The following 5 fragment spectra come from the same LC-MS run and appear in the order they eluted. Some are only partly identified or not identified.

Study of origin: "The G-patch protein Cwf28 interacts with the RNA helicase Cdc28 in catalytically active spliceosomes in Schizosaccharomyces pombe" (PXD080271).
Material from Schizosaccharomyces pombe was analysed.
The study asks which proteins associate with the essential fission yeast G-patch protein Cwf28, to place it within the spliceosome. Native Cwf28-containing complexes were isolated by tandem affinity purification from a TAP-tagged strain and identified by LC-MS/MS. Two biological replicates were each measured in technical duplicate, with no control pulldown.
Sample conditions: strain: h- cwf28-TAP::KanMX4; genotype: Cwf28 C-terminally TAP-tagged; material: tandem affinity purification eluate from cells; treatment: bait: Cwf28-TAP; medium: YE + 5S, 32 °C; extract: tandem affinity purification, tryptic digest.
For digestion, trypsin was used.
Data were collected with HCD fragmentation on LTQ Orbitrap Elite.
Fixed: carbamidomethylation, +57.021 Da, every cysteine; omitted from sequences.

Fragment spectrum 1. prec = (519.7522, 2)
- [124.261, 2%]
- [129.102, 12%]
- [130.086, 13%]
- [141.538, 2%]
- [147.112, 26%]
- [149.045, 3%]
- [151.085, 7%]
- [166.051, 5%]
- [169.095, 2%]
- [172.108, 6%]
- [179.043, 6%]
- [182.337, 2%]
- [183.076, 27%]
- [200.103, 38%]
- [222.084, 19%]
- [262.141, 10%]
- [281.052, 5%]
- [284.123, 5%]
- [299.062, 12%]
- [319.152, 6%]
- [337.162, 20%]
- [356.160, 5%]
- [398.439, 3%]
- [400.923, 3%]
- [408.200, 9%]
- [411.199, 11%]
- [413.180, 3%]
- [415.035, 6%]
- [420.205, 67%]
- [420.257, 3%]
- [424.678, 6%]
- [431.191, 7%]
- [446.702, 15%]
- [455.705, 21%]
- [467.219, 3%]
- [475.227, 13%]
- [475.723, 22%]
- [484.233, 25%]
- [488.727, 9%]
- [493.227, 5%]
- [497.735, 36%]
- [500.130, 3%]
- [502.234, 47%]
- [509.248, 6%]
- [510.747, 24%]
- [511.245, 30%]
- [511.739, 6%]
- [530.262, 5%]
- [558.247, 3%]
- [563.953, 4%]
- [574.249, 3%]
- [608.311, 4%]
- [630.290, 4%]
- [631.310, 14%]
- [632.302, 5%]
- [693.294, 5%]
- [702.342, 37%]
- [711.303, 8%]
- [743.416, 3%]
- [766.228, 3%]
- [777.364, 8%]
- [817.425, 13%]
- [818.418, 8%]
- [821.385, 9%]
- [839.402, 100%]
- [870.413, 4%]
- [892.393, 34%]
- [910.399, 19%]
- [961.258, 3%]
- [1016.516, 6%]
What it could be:
1) AQHATVFDK and a sodium ion in place of a proton (+21.982 Da), position not fixed by the fragments [90%]
Assigned peaks:
129.102 y1-H2O
130.086 y1-NH3
147.112 y1
172.108 a2
183.076 b2-NH3
200.103 b2
284.123 y2
319.152 b3-H2O
337.162 b3
408.200 b4
411.199 y7-H2O++
413.180 y3-H2O
420.205 y7++
431.191 y3
446.702 b8++
475.227 y8-H2O++
475.723 y8-NH3++
484.233 y8++
509.248 b5
510.747 parent-H2O++
511.245 parent-NH3++
530.262 y4
608.311 b6
631.310 y5
702.342 y6
821.385 y7-H2O
839.402 y7
892.393 b8

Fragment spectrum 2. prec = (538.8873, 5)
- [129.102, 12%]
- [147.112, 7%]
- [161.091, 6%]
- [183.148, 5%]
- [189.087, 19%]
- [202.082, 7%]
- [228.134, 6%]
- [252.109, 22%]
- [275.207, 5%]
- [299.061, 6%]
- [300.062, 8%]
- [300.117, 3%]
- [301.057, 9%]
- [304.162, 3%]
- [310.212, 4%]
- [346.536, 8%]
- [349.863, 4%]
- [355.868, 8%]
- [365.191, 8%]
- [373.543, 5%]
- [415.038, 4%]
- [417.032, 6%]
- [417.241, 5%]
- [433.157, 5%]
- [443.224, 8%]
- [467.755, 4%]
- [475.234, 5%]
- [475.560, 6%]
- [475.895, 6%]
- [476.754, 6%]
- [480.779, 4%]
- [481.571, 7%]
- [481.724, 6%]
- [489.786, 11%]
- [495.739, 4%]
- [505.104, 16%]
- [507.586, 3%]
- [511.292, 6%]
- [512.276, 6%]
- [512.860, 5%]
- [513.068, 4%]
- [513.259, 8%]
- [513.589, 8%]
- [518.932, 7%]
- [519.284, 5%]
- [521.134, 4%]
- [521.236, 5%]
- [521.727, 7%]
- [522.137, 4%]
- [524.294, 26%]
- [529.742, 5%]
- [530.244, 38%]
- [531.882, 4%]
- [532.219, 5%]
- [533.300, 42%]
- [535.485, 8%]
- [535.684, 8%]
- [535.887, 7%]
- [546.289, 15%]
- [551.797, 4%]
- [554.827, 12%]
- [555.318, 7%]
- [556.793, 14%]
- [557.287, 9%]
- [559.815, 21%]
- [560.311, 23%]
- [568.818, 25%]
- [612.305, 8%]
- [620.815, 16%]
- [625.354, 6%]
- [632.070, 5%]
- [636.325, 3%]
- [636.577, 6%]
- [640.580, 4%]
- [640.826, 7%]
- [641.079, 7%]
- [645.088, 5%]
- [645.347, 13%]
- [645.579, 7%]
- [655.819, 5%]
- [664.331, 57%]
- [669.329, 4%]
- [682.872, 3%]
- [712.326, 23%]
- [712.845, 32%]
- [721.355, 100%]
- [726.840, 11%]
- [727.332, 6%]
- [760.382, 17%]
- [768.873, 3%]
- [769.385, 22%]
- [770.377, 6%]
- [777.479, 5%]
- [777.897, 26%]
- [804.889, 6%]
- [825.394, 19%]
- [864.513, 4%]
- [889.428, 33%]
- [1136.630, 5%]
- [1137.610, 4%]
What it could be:
1) LPVKPLESNSALNSQNEHTEVQKK [99%]
Modified residues: none; Mass error: -1.3 ppm; Cleavages seen: 12 of 23; Source protein: Pre-mRNA-splicing factor cwf28 (cwf28, O43031)
Assigned peaks:
129.102 y1-H2O
147.112 y1
183.148 a2
202.082 int SN
228.134 int LN
275.207 y2
310.212 b3
443.224 y11+++
480.779 b9-H2O++
489.786 b9++
518.932 y13+++
524.294 b10-H2O++
533.300 b10++
535.485 parent-NH3^5
535.684 parent-NH3^5 iso1
535.887 parent-NH3^5 iso2
556.793 y9++
559.815 b11-H2O++
568.818 b11++
612.305 y10-NH3++
620.815 y10++
625.354 b12++
655.819 y11-NH3++
664.331 y11++
712.845 y12-NH3++
721.355 y12++
769.385 y13-NH3++
777.479 b7
777.897 y13++
864.513 b8
1136.630 b11

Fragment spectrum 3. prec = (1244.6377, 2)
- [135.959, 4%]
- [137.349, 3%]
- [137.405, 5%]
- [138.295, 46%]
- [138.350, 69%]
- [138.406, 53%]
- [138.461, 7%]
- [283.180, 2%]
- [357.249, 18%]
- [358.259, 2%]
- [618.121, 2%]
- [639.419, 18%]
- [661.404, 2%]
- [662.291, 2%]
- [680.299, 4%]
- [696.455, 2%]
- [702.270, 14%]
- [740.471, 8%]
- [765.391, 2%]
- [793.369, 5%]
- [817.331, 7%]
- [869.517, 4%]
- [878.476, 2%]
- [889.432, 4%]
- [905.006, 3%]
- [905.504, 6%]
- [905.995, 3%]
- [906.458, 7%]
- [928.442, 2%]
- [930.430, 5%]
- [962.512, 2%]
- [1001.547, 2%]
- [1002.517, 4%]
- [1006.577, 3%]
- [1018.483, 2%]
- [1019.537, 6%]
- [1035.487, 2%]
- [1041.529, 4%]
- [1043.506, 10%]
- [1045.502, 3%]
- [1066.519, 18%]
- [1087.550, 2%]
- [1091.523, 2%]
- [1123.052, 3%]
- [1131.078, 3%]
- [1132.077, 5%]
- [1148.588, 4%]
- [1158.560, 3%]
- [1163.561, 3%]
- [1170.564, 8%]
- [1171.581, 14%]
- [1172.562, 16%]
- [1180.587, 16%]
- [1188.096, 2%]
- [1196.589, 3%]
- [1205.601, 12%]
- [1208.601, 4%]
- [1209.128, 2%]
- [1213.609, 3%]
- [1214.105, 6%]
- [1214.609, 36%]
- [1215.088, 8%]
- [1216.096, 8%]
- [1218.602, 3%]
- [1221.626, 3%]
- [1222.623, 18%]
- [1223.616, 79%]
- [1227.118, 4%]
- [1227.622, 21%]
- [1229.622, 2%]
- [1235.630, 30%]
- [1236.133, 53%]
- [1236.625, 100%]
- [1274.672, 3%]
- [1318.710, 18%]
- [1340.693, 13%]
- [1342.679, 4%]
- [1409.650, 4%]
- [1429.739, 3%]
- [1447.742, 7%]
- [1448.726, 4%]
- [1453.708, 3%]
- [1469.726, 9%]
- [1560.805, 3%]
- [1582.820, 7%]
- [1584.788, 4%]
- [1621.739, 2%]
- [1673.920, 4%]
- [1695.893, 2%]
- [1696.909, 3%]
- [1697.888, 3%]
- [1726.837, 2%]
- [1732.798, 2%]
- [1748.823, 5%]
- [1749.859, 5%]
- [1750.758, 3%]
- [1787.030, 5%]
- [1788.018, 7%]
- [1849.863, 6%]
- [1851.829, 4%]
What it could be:
1) LNSSYDLLIEPQSHETPGKPLK plus a sodium ion in place of a proton (+21.982 Da), site not determined [90%]
Source protein: Pre-mRNA-splicing factor ATP-dependent RNA helicase-like protein cdc28 (cdc28, Q10752)
Assigned peaks:
357.249 y3
639.419 y6
662.291 b6-H2O
680.299 b6
740.471 y7
793.369 b7
869.517 y8
889.432 b8-NH3
905.006 y16++
905.504 y16++ iso1
906.458 b8
962.512 y17++
1001.547 b9-H2O
1002.517 b9-NH3
1006.577 y9
1019.537 b9
1066.519 b19++
1087.550 y19++
1131.078 y20++
1170.564 b10
1171.581 b21++
1188.096 y21++
1235.630 parent-H2O++
1236.133 parent-NH3++
1236.625 parent-NH3++ iso1
1318.710 y12
1469.726 y13
1582.820 y14
1695.893 y15
1696.909 y15 iso1
1748.823 b15
1849.863 b16

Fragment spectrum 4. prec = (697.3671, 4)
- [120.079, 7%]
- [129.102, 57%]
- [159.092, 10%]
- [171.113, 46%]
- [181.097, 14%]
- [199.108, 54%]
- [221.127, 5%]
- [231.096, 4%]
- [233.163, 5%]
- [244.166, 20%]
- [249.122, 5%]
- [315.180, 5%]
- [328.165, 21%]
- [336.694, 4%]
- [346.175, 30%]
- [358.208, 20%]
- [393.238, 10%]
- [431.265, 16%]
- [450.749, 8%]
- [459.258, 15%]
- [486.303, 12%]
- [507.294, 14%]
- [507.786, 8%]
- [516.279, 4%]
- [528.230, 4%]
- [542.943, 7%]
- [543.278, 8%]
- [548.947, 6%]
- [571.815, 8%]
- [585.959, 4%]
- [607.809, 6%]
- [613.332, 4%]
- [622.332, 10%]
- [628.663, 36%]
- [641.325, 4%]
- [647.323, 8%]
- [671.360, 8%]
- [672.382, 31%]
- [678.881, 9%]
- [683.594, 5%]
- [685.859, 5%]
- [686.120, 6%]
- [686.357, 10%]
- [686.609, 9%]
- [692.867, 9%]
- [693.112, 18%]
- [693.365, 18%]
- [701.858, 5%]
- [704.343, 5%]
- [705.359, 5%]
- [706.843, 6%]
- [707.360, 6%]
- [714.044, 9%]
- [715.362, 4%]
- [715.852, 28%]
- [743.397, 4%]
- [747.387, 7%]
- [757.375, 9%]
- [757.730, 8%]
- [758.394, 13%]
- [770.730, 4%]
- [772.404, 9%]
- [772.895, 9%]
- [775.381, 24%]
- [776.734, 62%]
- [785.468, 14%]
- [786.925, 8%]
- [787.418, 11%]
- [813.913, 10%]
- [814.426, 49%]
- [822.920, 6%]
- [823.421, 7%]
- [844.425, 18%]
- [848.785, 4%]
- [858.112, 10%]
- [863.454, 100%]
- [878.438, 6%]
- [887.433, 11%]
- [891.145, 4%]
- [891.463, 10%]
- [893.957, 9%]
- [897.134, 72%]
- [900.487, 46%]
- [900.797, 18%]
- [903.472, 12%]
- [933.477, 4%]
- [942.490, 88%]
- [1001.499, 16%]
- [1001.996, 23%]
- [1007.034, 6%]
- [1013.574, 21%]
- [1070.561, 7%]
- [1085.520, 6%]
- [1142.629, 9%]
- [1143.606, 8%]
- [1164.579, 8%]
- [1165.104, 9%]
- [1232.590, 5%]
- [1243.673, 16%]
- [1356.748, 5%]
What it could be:
1) PTFLGMGAKPVDSELTELDIWKNPK [99%]
Modified residues: none; Mass error: +1.2 ppm; Cleavages seen: 23 of 24; Source protein: Pre-mRNA-splicing factor cwf28 (cwf28, O43031)
Assigned peaks:
120.079 imm. F
129.102 y1-H2O
159.092 imm. W
171.113 a2
181.097 b2-H2O
199.108 b2
221.127 int TF-CO
231.096 int TE
244.166 y2
249.122 int TF
315.180 int WK
328.165 b3-H2O
336.694 y5++
346.175 b3
358.208 y3
393.238 y6++
431.265 a4
450.749 y7++
459.258 b4
486.303 y4
507.294 y8++
516.279 b5
528.230 int PVDSE
571.815 y9++
607.809 b12++
613.332 y10-H2O++
622.332 y10++
628.663 y16+++
647.323 b6
671.360 y17+++
672.382 y5
678.881 y11++
692.867 parent-H2O++++
693.112 parent-NH3++++
693.365 parent-NH3++++ iso1
704.343 b7
706.843 b14-H2O++
714.044 y19+++
715.852 b14++
743.397 y12++
747.387 a8
757.375 b8-H2O
757.730 y20+++
772.404 b15++
775.381 b8
776.734 y21+++
785.468 y6
786.925 y13++
813.913 b16-H2O++
814.426 y22+++
822.920 b16++
823.421 b16++ iso1
844.425 y14++
863.454 y23+++
878.438 b17-H2O++
887.433 b17++
893.957 y15++
897.134 y24+++
900.487 y7
903.472 b9
933.477 y16-H2O++
942.490 y16++
1001.499 b19++
1001.996 b19++ iso1
1013.574 y8
1070.561 y19++
1142.629 y9
1164.579 y21++
1243.673 y10
1356.748 y11

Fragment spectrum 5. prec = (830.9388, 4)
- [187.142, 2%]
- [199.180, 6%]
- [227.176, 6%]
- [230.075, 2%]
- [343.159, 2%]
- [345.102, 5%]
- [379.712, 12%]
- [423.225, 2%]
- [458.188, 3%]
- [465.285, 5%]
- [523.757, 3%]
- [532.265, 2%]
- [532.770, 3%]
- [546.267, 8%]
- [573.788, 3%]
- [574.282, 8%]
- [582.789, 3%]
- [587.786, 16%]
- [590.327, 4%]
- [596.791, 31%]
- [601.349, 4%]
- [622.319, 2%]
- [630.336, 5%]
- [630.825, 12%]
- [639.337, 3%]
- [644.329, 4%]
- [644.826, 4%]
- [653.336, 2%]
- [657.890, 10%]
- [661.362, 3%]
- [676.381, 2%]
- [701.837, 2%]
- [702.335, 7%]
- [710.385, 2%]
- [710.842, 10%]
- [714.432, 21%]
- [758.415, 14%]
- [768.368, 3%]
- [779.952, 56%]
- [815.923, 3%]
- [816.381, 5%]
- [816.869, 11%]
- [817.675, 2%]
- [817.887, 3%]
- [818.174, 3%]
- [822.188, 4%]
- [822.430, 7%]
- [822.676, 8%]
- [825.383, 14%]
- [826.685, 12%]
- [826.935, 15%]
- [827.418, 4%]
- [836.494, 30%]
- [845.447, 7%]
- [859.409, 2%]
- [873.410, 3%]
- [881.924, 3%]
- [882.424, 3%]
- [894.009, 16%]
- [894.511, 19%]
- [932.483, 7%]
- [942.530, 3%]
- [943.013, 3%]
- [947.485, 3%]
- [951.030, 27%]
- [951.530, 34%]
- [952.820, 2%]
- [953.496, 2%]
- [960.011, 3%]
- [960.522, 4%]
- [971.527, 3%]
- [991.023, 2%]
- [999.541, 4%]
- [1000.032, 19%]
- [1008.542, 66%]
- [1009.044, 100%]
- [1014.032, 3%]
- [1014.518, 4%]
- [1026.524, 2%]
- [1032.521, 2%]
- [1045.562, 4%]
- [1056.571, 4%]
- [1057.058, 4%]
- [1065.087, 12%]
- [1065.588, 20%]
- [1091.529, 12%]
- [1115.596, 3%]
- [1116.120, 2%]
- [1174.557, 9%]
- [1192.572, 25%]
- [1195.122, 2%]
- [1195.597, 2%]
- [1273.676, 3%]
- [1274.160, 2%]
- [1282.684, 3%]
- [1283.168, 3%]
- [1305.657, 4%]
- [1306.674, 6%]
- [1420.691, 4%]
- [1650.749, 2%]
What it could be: no confident match